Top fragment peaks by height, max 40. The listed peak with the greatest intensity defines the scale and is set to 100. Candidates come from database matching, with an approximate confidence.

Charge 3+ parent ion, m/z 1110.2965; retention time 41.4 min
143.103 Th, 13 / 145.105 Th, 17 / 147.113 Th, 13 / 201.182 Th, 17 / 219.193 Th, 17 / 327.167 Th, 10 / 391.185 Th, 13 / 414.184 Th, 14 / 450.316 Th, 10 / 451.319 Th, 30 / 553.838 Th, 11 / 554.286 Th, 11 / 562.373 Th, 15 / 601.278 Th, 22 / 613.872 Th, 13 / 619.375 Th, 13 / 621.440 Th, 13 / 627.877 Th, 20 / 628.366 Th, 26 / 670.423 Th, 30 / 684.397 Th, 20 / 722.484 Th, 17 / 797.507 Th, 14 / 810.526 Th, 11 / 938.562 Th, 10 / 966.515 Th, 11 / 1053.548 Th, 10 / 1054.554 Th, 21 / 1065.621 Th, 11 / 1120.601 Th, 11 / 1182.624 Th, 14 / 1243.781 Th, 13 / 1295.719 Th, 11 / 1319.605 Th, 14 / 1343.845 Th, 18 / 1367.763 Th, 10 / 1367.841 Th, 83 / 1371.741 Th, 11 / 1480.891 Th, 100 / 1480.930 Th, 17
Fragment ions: y1 = 451.319 | y3 = 621.440 | y4 = 722.484 | y6 = 938.562 | y8 = 1182.624 | y9 = 1295.719 | b6 2+ = 627.877 | b7 = 1367.841 | b8 = 1480.891 | b9 2+ = 797.507 | b5-NH3 2+ = 553.838 | b6-NH3 2+ = 619.375 | b14-NH3 2+ = 1065.621
Candidate peptides: {"[iTRAQ8plex]-GK[iTRAQ8plex]ELSMIILLPDDIEDESTGLK[iTRAQ8plex]": "probable, 90%"}
Mods: an iTRAQ 8-plex tag on the N-terminus, an iTRAQ 8-plex tag on K2 and an iTRAQ 8-plex tag on K22
Monoisotopic mass: 3327.8615 Da
Mass error: +1.8 ppm
Matched intensity: 46%
Protein: Serpin domain-containing protein (SERPINB1, A0ABI7ZJH1)
Location: 299-320
Species: Felis catus
Neutral mass: 3327.868 Da

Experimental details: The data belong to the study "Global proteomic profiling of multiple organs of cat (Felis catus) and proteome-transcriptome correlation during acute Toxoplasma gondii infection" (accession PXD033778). Sample from Felis catus. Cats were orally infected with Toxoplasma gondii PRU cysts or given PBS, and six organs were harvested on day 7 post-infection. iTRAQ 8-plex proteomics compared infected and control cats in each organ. The sample: time: 7 days post-infection. Proteins were cut into peptides with trypsin. Instrument of acquisition: TripleTOF 5600.